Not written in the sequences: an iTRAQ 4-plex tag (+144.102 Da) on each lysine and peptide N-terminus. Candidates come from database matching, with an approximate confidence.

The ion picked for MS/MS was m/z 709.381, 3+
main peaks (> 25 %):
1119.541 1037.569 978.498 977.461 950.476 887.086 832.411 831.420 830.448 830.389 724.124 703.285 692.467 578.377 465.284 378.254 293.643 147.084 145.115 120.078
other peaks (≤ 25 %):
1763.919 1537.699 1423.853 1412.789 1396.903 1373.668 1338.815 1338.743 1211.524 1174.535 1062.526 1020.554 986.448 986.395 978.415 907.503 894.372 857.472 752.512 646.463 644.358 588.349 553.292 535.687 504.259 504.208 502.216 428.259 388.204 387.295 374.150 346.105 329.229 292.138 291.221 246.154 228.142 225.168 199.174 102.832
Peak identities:
* 291.22 = y1
* 378.25 = y2
* 465.28 = y3
* 578.38 = y4
* 907.50 = y7
* 329.23 = b2
* 644.36 = b5
* 830.39 = b7
* 977.46 = b8
Matches:
- AIEEGADFIETDILSSK (prob. 99%)
Chemical formula: C88[13C]6H152N20[15N]2O33; Theoretical neutral mass: 2125.1034 Da; Explained intensity: 21%; Bond coverage: 9 of 16; Protein: glycerophosphodiester phosphodiesterase (COLO4_06850, A0A1R3KLQ3); Organism: Corchorus olitorius

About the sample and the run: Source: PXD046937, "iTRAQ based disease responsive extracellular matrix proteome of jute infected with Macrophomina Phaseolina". Biological source: Corchorus olitorius. The study asks how the extracellular matrix (cell wall) proteome of jute seedlings changes over time after infection with the stem rot fungus Macrophomina phaseolina. An uninfected control and samples taken at 24, 48 and 96 hours post infection were labelled with iTRAQ 4-plex, pooled, split by SCX into eight fractions and analysed by LC-MS/MS, with four biological replicates described. Recorded for this sample: run type: fraction series; material: seedling extracellular matrix; extract: CaCl2-extracted cell wall proteins; itraq mix: uninfected control (114), Macrophomina phaseolina infected 24 h (115), 48 h (116), 96 h (117); fraction: SCX fraction 6. The proteins had been digested by trypsin. The mass spectrometer was TripleTOF 6600.